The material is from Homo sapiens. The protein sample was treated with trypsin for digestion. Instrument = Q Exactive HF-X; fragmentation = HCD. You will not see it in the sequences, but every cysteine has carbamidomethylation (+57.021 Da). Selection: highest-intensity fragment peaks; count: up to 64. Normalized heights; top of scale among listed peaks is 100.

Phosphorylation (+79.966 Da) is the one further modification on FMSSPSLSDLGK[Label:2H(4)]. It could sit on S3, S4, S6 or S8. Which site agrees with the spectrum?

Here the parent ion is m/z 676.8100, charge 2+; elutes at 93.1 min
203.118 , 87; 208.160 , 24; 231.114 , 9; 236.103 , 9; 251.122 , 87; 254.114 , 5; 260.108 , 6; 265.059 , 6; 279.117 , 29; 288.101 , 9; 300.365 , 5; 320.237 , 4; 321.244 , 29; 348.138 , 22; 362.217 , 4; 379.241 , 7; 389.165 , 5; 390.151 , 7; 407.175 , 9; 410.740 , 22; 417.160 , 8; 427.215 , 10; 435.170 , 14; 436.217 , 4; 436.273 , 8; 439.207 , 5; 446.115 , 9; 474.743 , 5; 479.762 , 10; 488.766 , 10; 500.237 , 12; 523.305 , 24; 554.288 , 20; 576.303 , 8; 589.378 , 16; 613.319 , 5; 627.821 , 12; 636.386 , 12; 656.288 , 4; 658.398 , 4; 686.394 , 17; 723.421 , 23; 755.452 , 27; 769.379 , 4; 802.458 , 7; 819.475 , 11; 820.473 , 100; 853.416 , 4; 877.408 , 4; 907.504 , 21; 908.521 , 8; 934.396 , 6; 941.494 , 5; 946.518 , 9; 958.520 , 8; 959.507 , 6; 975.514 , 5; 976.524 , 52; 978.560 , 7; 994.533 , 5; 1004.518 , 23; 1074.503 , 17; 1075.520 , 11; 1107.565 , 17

b3 at 446.115 and y9 at 907.504 will fit S3 but will not fit S4. Fits S3, not S6: y8^2 at 410.740, y7 at 723.421 and y8 at 820.473. Putting the modification on S3 matches y5 at 523.305, y7 at 723.421 and y8 at 820.473; putting it on S8 does not. So it is S3: FMS[Phospho]SPSLSDLGK[Label:2H(4)].

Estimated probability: 0.98
Interpreted peaks: 208.160 = y2, 321.244 = y3, 436.273 = y4, 523.305 = y5, 636.386 = y6, 723.421 = y7, 362.217 = y7^2, 820.473 = y8, 410.740 = y8^2, 907.504 = y9, 1074.503 = y10, 279.117 = b2, 446.115 = b3, 802.458 = y8-H2O, 976.524 = y10-H3PO4, 488.766 = y10-H3PO4^2, 1107.565 = y11-H3PO4, 554.288 = y11-H3PO4^2, 348.138 = b3-H3PO4, 435.170 = b4-H3PO4, 934.396 = b9-H3PO4, 251.122 = a2, 627.821 = precursor-H3PO4^2, 500.237 = int PSLSD, 613.319 = int PSLSDL